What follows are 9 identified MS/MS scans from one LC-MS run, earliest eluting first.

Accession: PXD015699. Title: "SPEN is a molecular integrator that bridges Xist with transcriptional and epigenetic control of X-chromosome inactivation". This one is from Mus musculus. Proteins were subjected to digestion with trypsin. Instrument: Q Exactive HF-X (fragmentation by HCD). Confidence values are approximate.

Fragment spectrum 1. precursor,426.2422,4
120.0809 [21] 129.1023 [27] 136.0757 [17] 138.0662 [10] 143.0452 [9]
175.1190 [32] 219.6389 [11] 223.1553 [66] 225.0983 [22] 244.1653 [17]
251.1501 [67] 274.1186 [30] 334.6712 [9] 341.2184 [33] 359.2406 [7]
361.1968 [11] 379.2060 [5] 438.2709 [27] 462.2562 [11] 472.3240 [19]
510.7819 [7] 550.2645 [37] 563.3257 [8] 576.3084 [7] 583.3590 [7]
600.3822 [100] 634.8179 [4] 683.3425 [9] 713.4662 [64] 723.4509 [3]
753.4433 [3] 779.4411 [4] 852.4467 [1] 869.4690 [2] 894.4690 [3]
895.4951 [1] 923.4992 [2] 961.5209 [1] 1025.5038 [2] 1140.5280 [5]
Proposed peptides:
#1 ERLKNPNAPMLPPPK [fairly confident, 90%]
PTMs: none; Calculated mass: 1700.9396 Da; Cleavages seen: 6 of 14; Protein match: U2 snRNP-associated SURP motif-containing protein (U2surp, Q6NV83); Residues the ladder does not order: E1-A8, P14-K15
Annotated peaks: 129.1023 y1-H2O, 219.6389 y4++, 244.1653 y2, 341.2184 y3, 438.2709 y4, 462.2562 b8++, 510.7819 b9++, 576.3084 b10++, 779.4411 y7, 923.4992 b8

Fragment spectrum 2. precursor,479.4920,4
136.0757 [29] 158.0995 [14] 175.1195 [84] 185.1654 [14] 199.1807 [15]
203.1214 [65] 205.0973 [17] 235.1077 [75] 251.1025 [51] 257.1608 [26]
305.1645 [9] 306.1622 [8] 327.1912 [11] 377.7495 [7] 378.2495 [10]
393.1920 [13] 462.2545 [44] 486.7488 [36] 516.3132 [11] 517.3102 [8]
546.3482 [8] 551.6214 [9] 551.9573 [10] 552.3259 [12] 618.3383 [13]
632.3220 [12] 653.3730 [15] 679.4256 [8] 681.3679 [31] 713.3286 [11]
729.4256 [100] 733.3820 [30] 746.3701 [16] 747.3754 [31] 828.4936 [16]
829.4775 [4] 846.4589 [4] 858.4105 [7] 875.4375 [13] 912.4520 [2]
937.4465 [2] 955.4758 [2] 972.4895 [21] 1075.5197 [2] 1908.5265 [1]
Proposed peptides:
#1 EFEGRGGPLPQEEKWR [fairly confident, 90%]
PTMs: none; Calculated mass: 1913.9384 Da; Cleavages seen: 5 of 15; Protein match: pre-mRNA 3' end processing protein WDR33 (Wdr33, Q8K4P0); Residues the ladder does not order: E1-L9, E13-W15
Annotated peaks: 175.1195 y1, 486.7488 y7++, 618.3383 y4, 747.3754 y5, 858.4105 y6-NH3, 875.4375 y6, 972.4895 y7

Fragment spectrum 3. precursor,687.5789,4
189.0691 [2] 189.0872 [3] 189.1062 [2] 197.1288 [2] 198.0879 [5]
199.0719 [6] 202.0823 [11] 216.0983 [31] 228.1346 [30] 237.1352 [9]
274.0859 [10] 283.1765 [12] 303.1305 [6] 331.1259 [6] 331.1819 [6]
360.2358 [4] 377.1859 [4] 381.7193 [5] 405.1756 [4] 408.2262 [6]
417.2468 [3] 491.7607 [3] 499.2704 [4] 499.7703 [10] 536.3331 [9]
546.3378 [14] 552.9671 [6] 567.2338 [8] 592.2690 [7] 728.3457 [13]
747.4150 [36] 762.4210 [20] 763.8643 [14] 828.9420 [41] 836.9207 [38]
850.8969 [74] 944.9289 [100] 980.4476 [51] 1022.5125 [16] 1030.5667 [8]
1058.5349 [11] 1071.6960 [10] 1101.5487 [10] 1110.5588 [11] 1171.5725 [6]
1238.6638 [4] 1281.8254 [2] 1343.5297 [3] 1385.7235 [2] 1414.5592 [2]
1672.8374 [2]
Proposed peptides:
#1 SQSNESAGSQVGTEFKSNFPEKNFK [fairly confident, 90%]
PTMs: none; Calculated mass: 2746.2835 Da; Cleavages seen: 10 of 24; Protein match: E3 SUMO-protein ligase RanBP2 (Ranbp2, Q9ERU9); Residues the ladder does not order: S1-Q2, N4-E5, S6-A7, G8-V11, G12-E14, S17-F19, P20-K22, N23-K25
Annotated peaks: 198.0879 b2-H2O, 199.0719 b2-NH3, 216.0983 b2, 303.1305 b3, 331.1259 internal-SNE, 408.2262 y3, 762.4210 y6, 836.9207 y14++, 1022.5125 y18++, 1101.5487 y20++, 1110.5588 y9, 1238.6638 y10, 1385.7235 y11, 1672.8374 y14

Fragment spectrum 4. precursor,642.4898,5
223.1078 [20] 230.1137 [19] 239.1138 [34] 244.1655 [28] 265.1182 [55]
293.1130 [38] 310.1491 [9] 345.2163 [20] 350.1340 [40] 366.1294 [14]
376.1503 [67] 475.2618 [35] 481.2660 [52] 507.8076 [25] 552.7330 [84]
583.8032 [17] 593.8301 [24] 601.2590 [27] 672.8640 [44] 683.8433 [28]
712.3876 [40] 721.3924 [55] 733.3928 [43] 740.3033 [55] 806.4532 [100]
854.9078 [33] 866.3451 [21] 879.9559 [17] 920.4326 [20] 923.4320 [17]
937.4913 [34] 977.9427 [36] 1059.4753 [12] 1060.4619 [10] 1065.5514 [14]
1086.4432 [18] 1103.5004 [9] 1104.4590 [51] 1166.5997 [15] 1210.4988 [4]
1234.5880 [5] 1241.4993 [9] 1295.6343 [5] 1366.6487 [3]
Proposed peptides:
#1 THAKDGESYDPYDFSEAETQMPQVHTPK [fairly confident, 90%]
PTMs: none; Calculated mass: 3207.4091 Da; Cleavages seen: 13 of 27; Protein match: DNA replication licensing factor MCM3 (Mcm3, P25206); Residues the ladder does not order: T1-H2, K4-D10, Y12-D13, F14-E16, P22-H25, P27-K28
Annotated peaks: 230.1137 internal-TQ, 239.1138 b2, 244.1655 y2, 310.1491 b3, 345.2163 y3, 350.1340 internal-DFS, 366.1294 internal-SYD, 376.1503 internal-YDP, 552.7330 b10++, 583.8032 y10++, 601.2590 b11++, 683.8433 y12++, 740.3033 b13++, 806.4532 y7, 937.4913 y8, 1065.5514 y9, 1086.4432 b10-H2O, 1104.4590 b10, 1166.5997 y10, 1241.4993 b22-H2O++, 1295.6343 y11

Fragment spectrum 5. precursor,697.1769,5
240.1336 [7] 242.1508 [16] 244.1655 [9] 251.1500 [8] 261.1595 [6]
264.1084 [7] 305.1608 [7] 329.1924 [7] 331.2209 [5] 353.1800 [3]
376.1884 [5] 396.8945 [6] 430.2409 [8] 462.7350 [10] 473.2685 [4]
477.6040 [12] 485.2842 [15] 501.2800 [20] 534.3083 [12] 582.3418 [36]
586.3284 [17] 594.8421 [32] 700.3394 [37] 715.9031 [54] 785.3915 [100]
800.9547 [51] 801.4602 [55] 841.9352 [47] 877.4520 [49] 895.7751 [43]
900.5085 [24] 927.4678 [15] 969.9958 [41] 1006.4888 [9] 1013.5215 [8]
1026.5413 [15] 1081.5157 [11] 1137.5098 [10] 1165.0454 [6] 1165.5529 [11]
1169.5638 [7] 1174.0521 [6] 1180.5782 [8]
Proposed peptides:
#1 RPEAGARGEPASGYLGLAQGLLEGAGRPPAPRPGR [fairly confident, 90%]
PTMs: none; Calculated mass: 3480.8451 Da; Cleavages seen: 11 of 34; Protein match: F-box/WD repeat-containing protein 8 (Fbxw8, Q8BIA4); Residues the ladder does not order: R1-E9, P10-Y14, L15-G16, L22-E23, G24-A30, P31-R32, P33-R35
Annotated peaks: 242.1508 internal-GLA, 329.1924 y3, 396.8945 y12+++, 462.7350 b9++, 477.6040 y14+++, 534.3083 y16+++, 582.3418 y5, 586.3284 y12-NH3++, 594.8421 y12++, 700.3394 b14++, 715.9031 y14++, 785.3915 b16++, 800.9547 y16++, 801.4602 y16++ iso1, 841.9352 b17++, 877.4520 b18++, 900.5085 y18++, 969.9958 b20++, 1026.5413 b21++

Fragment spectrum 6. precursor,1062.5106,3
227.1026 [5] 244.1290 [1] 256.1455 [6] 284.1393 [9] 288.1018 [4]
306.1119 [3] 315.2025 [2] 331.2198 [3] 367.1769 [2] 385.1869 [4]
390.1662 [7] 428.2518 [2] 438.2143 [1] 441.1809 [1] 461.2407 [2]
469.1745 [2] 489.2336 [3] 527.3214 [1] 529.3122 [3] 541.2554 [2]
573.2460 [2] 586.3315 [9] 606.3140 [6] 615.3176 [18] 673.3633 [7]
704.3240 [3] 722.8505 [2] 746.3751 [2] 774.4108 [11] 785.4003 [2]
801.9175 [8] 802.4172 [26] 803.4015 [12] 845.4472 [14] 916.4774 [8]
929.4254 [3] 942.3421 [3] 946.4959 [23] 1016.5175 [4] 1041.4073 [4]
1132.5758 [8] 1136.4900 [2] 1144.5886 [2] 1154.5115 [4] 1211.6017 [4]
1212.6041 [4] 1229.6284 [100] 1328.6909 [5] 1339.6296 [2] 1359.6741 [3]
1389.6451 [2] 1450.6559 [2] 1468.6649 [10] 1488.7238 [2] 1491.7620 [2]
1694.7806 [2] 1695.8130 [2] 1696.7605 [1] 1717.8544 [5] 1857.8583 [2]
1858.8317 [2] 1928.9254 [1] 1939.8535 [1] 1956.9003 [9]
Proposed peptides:
#1 SSMYSQEEVLGKEPEYVPWTATSGPSGIR [confident, 99%]
PTMs: none; Calculated mass: 3184.5023 Da; Cleavages seen: 17 of 28; Protein match: Nuclear pore complex protein Nup133 (Nup133, Q8R0G9); Residues the ladder does not order: S1-M3, S5-E8, G11-K12, P14-E15, P25-R29
Annotated peaks: 227.1026 internal-EP, 256.1455 internal-PW-CO, 284.1393 internal-PW, 288.1018 b3-H2O, 306.1119 b3, 367.1769 internal-PWT-H2O, 385.1869 internal-PWT, 390.1662 internal-PEY, 428.2518 internal-LGKE, 441.1809 a4, 469.1745 b4, 489.2336 internal-PEYV, 529.3122 y5, 586.3315 y6, 606.3140 y12-H2O++, 615.3176 y12++, 673.3633 y7, 746.3751 y14++, 774.4108 y8, 845.4472 y9, 929.4254 b16++, 942.3421 b8, 946.4959 y10, 1016.5175 y19++, 1041.4073 b9, 1132.5758 y11, 1136.4900 b10-H2O, 1154.5115 b10, 1211.6017 y12-H2O, 1212.6041 y12-NH3, 1229.6284 y12, 1328.6909 y13, 1339.6296 b12, 1450.6559 b13-H2O, 1468.6649 b13, 1491.7620 y14, 1694.7806 b15, 1717.8544 y16, 1939.8535 b17-NH3, 1956.9003 b17

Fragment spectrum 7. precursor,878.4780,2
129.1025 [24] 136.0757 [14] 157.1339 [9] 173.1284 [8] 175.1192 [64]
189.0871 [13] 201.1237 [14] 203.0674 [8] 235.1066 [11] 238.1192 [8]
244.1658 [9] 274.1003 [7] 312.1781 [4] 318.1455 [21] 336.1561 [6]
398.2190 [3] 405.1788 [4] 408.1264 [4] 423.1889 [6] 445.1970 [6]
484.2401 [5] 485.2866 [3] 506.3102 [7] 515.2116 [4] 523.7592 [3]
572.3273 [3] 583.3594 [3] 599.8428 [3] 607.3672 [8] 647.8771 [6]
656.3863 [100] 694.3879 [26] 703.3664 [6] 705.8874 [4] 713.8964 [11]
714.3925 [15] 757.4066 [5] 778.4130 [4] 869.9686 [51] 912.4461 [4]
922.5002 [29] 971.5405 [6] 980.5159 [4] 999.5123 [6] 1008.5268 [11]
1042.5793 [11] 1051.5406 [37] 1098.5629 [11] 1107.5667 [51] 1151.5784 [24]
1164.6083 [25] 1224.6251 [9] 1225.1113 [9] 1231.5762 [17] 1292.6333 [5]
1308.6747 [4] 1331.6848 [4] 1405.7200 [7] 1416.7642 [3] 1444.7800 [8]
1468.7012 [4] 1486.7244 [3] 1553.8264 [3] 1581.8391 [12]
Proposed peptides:
#1 ISEDLRATLNAFLHR [confident, 99%]
PTMs: none; Calculated mass: 1754.9428 Da; Cleavages seen: 11 of 14; Protein match: ATPase family AAA domain-containing protein 3A (Atad3a, Q925I1); Residues the ladder does not order: I1-S2, T8-L9, N10-A11
Annotated peaks: 173.1284 a2, 175.1192 y1, 201.1237 b2, 312.1781 y2, 398.2190 internal-FLH, 445.1970 b4, 572.3273 y4, 599.8428 y10++, 647.8771 y11-NH3++, 656.3863 y11++, 713.8964 y12++, 714.3925 y12++ iso1, 757.4066 y6, 778.4130 y13++, 869.9686 parent-NH3++, 971.5405 y8, 1042.5793 y9, 1331.6848 b12, 1444.7800 b13, 1581.8391 b14
Probably co-isolated: STFSPTPRPEMPGTVEVESTFLAR, 3+, precursor 879.44. Ions: 189.0871 b2, 336.1561 b3, 423.1889 b4, 506.3102 y4, 694.3879 y6, 922.5002 y8, 1051.5406 y9, 1231.5762 b11, 1308.6747 y12

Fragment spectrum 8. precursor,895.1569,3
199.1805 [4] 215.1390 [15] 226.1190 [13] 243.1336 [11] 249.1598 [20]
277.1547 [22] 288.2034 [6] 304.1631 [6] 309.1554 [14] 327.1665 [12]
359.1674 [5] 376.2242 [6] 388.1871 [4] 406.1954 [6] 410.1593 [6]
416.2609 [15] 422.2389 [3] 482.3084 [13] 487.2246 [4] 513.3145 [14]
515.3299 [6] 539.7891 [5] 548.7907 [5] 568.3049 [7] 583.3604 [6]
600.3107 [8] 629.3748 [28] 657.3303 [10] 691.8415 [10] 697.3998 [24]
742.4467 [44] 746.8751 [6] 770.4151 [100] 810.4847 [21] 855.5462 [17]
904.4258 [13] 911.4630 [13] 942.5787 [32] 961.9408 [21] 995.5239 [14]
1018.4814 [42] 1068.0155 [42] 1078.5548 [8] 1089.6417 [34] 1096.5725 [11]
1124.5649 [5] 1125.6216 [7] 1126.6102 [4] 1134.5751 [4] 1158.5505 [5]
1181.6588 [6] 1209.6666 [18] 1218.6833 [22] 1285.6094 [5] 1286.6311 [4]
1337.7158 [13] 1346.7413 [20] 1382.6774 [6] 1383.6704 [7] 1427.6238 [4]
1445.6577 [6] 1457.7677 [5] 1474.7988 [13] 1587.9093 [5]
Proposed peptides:
#1 RSDQLGLPQTLQQEFSLINVQIR [confident, 99%]
PTMs: none; Calculated mass: 2682.4453 Da; Cleavages seen: 17 of 22; Protein match: GATOR2 complex protein WDR59 (Wdr59, Q8C0M0); Residues the ladder does not order: R1-D3, P8-Q9, I22-R23
Annotated peaks: 215.1390 internal-TL, 226.1190 internal-PQ, 288.2034 y2, 309.1554 internal-PQT-H2O, 327.1665 internal-PQT, 359.1674 b3, 416.2609 y3, 487.2246 b4, 515.3299 y4, 539.7891 b10-H2O++, 548.7907 b10++, 568.3049 internal-PQTLQ, 600.3107 b5, 629.3748 y5, 657.3303 b6, 770.4151 b7, 855.5462 y7, 942.5787 y8, 995.5239 b9, 1078.5548 b10-H2O, 1089.6417 y9, 1096.5725 b10, 1181.6588 a11, 1209.6666 b11, 1218.6833 y10, 1337.7158 b12, 1346.7413 y11, 1457.7677 y12-NH3, 1474.7988 y12

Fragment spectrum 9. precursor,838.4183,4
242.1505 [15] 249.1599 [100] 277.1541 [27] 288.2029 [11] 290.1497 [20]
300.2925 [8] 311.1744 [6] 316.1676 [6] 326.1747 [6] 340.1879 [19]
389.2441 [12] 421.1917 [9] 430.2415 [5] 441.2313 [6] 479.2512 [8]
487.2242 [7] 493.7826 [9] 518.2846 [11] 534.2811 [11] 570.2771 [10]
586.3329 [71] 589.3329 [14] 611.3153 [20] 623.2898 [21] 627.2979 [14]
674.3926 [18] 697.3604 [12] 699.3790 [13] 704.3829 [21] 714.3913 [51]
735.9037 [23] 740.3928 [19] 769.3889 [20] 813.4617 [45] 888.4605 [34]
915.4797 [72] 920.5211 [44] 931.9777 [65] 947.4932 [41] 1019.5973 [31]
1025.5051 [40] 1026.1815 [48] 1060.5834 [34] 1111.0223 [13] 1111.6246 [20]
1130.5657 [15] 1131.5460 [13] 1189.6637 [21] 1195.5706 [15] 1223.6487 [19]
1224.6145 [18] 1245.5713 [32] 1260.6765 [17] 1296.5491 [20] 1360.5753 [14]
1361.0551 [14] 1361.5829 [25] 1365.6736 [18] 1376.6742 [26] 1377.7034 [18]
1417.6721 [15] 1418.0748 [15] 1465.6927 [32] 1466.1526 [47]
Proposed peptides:
#1 YLPELM[Oxidation]AEKDSLDPSFTHAMQLLSVEIEK [fairly confident, 90%]
PTMs: oxidation on M6; Calculated mass: 3349.6462 Da; Cleavages seen: 9 of 28; Protein match: KH domain-containing, RNA-binding, signal transduction-associated protein 1 (Khdrbs1, Q60749); Residues the ladder does not order: Y1-L2, P3-K9, D10-D13, P14-T17, M20-L23, S24-V25, I27-K29
Annotated peaks: 249.1599 a2, 277.1541 b2, 326.1747 internal-LDP, 340.1879 internal-LPE, 389.2441 y3, 487.2242 internal-PELM[Oxidation], 518.2846 y4, 586.3329 y10-H2O++, 699.3790 y12++, 704.3829 y6, 769.3889 y27++++, 915.4797 y16++, 1025.5051 y27+++, 1130.5657 y20++, 1189.6637 y10, 1260.6765 y11